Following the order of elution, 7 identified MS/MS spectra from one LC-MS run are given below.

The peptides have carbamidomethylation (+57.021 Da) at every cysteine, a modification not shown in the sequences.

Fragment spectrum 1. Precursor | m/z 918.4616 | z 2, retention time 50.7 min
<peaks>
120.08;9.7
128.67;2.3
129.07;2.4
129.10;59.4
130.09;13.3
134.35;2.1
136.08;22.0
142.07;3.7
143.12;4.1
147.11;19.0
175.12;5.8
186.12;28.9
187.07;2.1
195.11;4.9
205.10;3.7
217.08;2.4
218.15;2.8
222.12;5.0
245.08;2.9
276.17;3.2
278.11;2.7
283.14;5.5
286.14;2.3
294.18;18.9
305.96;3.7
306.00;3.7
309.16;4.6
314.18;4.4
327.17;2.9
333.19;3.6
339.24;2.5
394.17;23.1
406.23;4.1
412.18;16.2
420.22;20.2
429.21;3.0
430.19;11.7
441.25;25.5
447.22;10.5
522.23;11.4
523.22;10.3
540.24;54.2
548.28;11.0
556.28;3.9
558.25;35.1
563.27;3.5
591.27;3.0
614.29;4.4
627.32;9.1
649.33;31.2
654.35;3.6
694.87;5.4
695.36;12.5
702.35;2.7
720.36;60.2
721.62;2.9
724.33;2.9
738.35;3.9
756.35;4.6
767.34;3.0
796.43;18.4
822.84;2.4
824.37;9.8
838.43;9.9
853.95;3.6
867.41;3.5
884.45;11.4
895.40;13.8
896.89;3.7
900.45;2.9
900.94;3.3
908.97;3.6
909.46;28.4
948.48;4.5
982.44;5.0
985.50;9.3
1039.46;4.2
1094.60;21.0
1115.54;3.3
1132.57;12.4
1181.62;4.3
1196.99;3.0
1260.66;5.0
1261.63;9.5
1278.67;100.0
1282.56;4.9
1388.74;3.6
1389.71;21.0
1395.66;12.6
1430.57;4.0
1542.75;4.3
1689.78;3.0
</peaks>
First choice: EDGKQPSPIKEADFFK
Certainty: 99%
Next best: -
Modifications: none
Precursor neutral mass: 1834.909 Da
Order not shown by the fragments: G3-K4, P8-I9
Labelled peaks: imm F (120.08), y1-H2O+ (129.10), y1-NH3+ (130.09), y1+ (147.11), int(GK) (186.12), int(AD) (187.07), a2+ (217.08), b2+ (245.08), y2+ (294.18), int(GKQ) (314.18), int(PIK) (339.24), b4-H2O+ (412.18), int(DGKQ) (429.21), b4+ (430.19), y3+ (441.25), b5-H2O+ (540.24), y4+ (556.28), b5+ (558.25), y5+ (627.32), int(PIKEAD) (654.35), y12-H2O++ (694.87), y12-NH3++ (695.36), b7-H2O+ (724.33), y6-H2O+ (738.35), y6+ (756.35), y14++ (796.43), y15++ (853.95), y7-NH3+ (867.41), y7+ (884.45), precursor-H2O++ (909.46), y9+ (1094.60), y10+ (1181.62), y11-H2O+ (1260.66), y11-NH3+ (1261.63), y11+ (1278.67), y12-H2O+ (1388.74), y12-NH3+ (1389.71), b13+ (1395.66), b14+ (1542.75)

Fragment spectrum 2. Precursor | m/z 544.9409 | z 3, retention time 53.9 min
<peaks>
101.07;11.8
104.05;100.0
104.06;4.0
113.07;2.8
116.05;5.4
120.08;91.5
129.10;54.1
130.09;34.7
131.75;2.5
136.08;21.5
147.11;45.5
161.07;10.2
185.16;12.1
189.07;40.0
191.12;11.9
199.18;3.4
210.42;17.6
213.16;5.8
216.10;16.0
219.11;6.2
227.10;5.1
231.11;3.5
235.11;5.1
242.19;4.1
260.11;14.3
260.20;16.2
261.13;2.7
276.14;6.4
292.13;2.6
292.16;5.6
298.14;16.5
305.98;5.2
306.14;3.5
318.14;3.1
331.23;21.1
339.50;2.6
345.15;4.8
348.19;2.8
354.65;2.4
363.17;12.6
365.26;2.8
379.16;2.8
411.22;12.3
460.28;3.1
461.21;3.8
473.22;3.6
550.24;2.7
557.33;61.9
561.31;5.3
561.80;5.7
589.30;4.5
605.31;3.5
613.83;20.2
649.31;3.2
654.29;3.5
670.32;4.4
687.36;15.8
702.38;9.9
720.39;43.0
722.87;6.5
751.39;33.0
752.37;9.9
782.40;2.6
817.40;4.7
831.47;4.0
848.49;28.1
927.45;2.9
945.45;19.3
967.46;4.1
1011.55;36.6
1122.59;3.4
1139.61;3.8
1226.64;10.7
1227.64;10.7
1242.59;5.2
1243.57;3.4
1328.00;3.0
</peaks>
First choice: MGAFSQYKYPEALK
Certainty: 99%
Next best: -
Modifications: none
Precursor neutral mass: 1631.801 Da
Order not shown by the fragments: none
Labelled peaks: imm Q (101.07), imm M (104.05), imm F (120.08), y1-H2O+ (129.10), y1-NH3+ (130.09), imm Y (136.08), y1+ (147.11), a2+ (161.07), b2+ (189.07), int(AF-CO) (191.12), int(SQ) (216.10), int(AF) (219.11), int(PE) (227.10), int(FS) (235.11), y2-H2O+ (242.19), b3+ (260.11), y2+ (260.20), int(GAF) (276.14), int(QY) (292.13), int(YK) (292.16), int(PEA) (298.14), int(AFS) (306.14), y3+ (331.23), int(FSQ-H2O) (345.15), int(FSQ) (363.17), int(SQY) (379.16), int(PEAL) (411.22), y4+ (460.28), int(YPEA) (461.21), y5+ (557.33), y9-H2O++ (561.31), y9-NH3++ (561.80), y10-NH3++ (605.31), y10++ (613.83), y11++ (687.36), y6-H2O+ (702.38), y6+ (720.39), y12++ (722.87), y13++ (751.39), y7-NH3+ (831.47), y7+ (848.49), y8+ (1011.55), y9-NH3+ (1122.59), y9+ (1139.61), y10+ (1226.64), y10+ isotope (1227.64)

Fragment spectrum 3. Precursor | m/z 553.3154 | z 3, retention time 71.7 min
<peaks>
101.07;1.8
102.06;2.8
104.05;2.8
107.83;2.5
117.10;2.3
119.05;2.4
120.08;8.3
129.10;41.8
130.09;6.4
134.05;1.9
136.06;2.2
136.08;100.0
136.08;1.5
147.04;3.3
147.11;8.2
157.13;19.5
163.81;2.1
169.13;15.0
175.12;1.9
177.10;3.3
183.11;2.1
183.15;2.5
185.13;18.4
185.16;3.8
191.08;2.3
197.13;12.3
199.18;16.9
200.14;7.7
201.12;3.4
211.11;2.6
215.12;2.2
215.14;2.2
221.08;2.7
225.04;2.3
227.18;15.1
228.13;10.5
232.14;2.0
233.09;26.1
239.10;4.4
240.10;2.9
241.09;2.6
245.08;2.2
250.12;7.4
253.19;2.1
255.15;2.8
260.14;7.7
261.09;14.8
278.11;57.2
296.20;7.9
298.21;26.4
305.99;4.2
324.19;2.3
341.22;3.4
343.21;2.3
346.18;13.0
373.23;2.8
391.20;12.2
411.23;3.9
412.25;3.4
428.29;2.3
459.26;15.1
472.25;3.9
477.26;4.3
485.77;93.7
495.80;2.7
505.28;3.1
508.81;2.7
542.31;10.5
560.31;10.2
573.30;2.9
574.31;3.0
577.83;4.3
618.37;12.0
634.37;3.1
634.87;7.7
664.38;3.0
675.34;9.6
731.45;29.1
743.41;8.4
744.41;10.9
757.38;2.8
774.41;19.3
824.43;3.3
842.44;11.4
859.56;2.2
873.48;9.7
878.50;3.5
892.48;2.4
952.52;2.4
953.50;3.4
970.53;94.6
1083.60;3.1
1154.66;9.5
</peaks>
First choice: YNLIAIPVVDRQEK
Certainty: 99%
Next best: -
Modifications: none
Precursor neutral mass: 1656.924 Da
Order not shown by the fragments: Y1-N2, R11-E13
Labelled peaks: imm Q (101.07), imm E (102.06), y1-H2O+ (129.10), y1-NH3+ (130.09), imm Y (136.08), y1+ (147.11), int(IA-CO) (157.13), int(PV-CO) (169.13), int(IA) (185.13), int(PV) (197.13), int(LI-CO) (199.18), int(NL-CO) (200.14), int(LI) (227.18), int(NL) (228.13), a2+ (250.12), b2-NH3+ (261.09), b2+ (278.11), int(PVV) (296.20), int(LIA) (298.21), int(NLI) (341.22), b3+ (391.20), int(PVVD) (411.23), int(NLIA) (412.25), y8++ (485.77), y9++ (542.31), y4+ (560.31), y10++ (577.83), y11++ (634.37), y5+ (675.34), y6-NH3+ (757.38), y6+ (774.41), y7+ (873.48), y8-H2O+ (952.52), y8-NH3+ (953.50), y8+ (970.53), y9+ (1083.60), y10+ (1154.66)

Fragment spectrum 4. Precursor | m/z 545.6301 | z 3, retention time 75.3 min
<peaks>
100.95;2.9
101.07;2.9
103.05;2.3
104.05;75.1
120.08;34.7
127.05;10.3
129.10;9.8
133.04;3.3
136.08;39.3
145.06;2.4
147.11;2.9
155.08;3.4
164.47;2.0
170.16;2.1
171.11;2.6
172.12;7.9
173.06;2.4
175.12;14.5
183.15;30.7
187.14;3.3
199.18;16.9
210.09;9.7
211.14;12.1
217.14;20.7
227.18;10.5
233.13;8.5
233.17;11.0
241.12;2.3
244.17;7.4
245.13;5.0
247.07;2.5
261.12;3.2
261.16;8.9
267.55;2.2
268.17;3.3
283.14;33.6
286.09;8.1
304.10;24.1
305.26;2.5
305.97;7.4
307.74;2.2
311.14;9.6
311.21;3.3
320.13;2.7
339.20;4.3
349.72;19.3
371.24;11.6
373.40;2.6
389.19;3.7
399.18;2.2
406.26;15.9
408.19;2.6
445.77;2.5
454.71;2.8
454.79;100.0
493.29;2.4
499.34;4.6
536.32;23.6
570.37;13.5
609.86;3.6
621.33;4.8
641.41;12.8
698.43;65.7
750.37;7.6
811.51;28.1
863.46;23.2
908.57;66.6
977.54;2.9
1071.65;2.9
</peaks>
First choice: GDMLFYPLGAAKPVR
Certainty: 99%
Next best: -
Modifications: none
Precursor neutral mass: 1633.868 Da
Order not shown by the fragments: G1-D2, P13-V14
Labelled peaks: imm M (104.05), imm F (120.08), imm Y (136.08), a2+ (145.06), int(LG) (171.11), b2+ (173.06), y1+ (175.12), int(PL-CO) (183.15), int(PL) (211.14), int(ML-CO) (217.14), int(YP-CO) (233.13), int(LF-CO) (233.17), int(ML) (245.13), int(DM) (247.07), int(YP) (261.12), int(LF) (261.16), int(PLG) (268.17), int(FY-CO) (283.14), b3-H2O+ (286.09), b3+ (304.10), int(FY) (311.14), int(PLGA) (339.20), y7++ (349.72), y3+ (371.24), b4-H2O+ (399.18), y8++ (406.26), int(FYP) (408.19), y9++ (454.79), y4+ (499.34), y10++ (536.32), y5+ (570.37), y11++ (609.86), y6+ (641.41), y7+ (698.43), y8+ (811.51), y9+ (908.57)

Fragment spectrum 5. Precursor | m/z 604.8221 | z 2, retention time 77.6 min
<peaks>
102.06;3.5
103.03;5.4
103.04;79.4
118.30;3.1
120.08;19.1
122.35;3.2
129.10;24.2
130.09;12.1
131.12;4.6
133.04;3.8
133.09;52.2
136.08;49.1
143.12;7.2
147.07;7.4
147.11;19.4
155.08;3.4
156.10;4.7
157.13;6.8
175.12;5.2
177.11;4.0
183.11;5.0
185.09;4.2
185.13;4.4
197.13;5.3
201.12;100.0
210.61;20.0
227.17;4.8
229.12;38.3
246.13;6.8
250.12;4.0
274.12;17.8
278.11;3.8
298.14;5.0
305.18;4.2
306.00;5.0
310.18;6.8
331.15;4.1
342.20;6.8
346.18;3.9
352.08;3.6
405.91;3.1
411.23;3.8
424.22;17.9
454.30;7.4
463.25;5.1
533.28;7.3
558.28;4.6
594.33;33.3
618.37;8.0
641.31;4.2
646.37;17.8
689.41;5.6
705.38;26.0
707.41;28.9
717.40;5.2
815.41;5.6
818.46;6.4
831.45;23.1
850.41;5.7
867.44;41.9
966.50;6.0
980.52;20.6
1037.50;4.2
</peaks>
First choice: DIICLGLNYK
Certainty: 99%
Next best: -
Modifications: only the fixed ones
Precursor neutral mass: 1207.630 Da
Order not shown by the fragments: D1-I2, G6-L7
Labelled peaks: y1-H2O+ (129.10), y1-NH3+ (130.09), imm C(cam) (133.04), imm Y (136.08), y1+ (147.11), a2+ (201.12), int(II) (227.17), b2+ (229.12), int(IC-CO) (246.13), int(NY-CO) (250.12), int(IC) (274.12), int(NY) (278.11), y2+ (310.18), int(CLG) (331.15), b3+ (342.20), y3+ (424.22), y5+ (594.33), y6+ (707.41), y7-NH3+ (850.41), y7+ (867.44), y8+ (980.52)

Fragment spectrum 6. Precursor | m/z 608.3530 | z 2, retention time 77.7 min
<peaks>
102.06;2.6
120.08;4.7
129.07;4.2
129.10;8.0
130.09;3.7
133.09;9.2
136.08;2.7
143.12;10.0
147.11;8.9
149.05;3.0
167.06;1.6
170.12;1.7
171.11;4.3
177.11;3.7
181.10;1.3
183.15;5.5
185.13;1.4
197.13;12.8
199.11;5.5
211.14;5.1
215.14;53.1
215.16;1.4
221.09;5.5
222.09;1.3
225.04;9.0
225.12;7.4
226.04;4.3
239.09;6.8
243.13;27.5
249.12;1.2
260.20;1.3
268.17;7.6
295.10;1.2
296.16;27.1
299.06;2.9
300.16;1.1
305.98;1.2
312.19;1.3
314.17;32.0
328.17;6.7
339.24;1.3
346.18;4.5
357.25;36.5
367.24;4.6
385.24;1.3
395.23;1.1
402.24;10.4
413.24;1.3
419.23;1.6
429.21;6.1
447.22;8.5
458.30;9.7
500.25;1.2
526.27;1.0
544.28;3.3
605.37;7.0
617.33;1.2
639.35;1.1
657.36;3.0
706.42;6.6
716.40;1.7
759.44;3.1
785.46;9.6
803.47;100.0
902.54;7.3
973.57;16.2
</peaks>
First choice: EIAVPTFTPIK
Certainty: 99%
Next best: -
Modifications: none
Precursor neutral mass: 1214.691 Da
Order not shown by the fragments: E1-I2
Labelled peaks: a1+ (102.06), imm F (120.08), y1-H2O+ (129.10), y1-NH3+ (130.09), int(AV-CO) (143.12), y1+ (147.11), int(AV) (171.11), int(PT-H2O) (181.10), int(PI-CO) (183.15), int(IA) (185.13), int(VP) (197.13), int(PT) (199.11), int(PI) (211.14), a2+ (215.14), b2-H2O+ (225.12), b2+ (243.13), int(TF) (249.12), y2+ (260.20), int(AVP) (268.17), b3-H2O+ (296.16), int(TPI) (312.19), b3+ (314.17), int(PTF-H2O) (328.17), y3-H2O+ (339.24), int(PTF) (346.18), y3+ (357.25), a4+ (385.24), b4-H2O+ (395.23), y7++ (402.24), b4+ (413.24), int(PTFT) (447.22), y4+ (458.30), int(PTFTP) (544.28), y5+ (605.37), int(PTFTPI) (657.36), y6+ (706.42), y7-H2O+ (785.46), y7+ (803.47), y8+ (902.54), y9+ (973.57)

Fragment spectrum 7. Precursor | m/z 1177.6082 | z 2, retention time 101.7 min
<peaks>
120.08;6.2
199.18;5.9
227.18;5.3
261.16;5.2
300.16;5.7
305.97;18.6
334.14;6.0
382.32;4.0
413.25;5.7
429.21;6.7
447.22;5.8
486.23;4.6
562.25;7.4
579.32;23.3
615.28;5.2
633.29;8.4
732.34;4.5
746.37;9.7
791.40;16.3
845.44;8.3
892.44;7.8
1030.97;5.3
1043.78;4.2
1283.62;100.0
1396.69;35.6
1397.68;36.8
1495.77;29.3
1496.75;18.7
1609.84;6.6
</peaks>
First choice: ILADEGFIVLPYMTPDLYAGR
Certainty: 90%
Next best: -
Modifications: none
Precursor neutral mass: 2353.202 Da
Order not shown by the fragments: A3-F7, P11-M13, P15-D16, L17-R21
Labelled peaks: imm F (120.08), a2+ (199.18), b2+ (227.18), int(FI) (261.16), int(EGF) (334.14), int(EGFI) (447.22), y5+ (579.32), b7+ (746.37), y7+ (791.40), y8+ (892.44), y11+ (1283.62), y12+ (1396.69), y12+ isotope (1397.68), y13+ (1495.77)

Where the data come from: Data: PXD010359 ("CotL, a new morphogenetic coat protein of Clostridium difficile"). Species sampled: Clostridioides difficile 630. The protein sample was treated with trypsin for digestion. Mass spectrometer Q Exactive HF, fragmentation HCD.